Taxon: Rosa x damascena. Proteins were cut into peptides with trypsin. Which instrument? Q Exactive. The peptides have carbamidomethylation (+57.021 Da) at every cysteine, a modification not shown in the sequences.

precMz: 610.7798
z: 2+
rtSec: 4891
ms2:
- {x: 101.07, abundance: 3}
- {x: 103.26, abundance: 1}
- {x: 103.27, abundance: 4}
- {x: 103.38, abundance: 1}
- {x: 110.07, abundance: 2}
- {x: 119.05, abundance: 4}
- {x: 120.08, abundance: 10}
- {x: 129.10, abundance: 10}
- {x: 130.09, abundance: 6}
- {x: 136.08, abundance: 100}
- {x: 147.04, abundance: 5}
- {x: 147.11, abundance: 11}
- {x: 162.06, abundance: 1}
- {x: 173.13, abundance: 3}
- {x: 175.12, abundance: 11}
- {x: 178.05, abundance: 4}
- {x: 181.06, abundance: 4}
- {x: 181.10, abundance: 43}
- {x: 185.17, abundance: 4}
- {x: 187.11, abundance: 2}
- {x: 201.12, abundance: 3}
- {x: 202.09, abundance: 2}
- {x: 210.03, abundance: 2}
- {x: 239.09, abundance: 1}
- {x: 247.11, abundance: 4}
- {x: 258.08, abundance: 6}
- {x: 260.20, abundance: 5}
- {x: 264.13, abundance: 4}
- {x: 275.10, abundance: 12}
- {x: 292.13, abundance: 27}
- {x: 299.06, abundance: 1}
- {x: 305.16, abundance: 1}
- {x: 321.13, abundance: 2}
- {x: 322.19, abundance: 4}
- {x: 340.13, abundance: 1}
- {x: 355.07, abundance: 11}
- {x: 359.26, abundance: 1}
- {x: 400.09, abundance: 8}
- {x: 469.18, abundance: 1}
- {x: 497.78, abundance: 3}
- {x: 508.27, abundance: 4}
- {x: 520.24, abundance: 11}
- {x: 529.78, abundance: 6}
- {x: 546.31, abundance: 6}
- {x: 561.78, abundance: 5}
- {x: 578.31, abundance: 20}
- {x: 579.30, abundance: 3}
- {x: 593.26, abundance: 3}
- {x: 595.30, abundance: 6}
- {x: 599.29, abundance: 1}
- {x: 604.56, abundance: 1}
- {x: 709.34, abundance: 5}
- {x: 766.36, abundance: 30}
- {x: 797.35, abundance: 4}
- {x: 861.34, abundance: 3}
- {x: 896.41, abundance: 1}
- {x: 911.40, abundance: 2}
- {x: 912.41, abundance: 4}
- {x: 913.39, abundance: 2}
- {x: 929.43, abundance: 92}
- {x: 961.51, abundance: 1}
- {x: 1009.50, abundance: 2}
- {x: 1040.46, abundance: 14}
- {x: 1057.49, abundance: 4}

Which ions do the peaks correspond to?
101.07 imm(Q), 120.08 imm(F), 136.08 imm(Y), 175.12 y1, 264.13 a2, 275.10 b2-NH3, 292.13 b2, 305.16 y2-NH3, 322.19 y2, 508.27 y3, 520.24 y8-H2O 2+, 595.30 y4, 709.34 y5, 766.36 y6, 912.41 y7-NH3, 929.43 y7, 1040.46 y8-NH3, 1057.49 y8

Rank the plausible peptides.
YQYGNSWFR, secure

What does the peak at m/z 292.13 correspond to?
The identity of the m/z 292.13 peak is b2: the first 2 residues (YQ), charge 1+.

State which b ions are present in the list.
b2.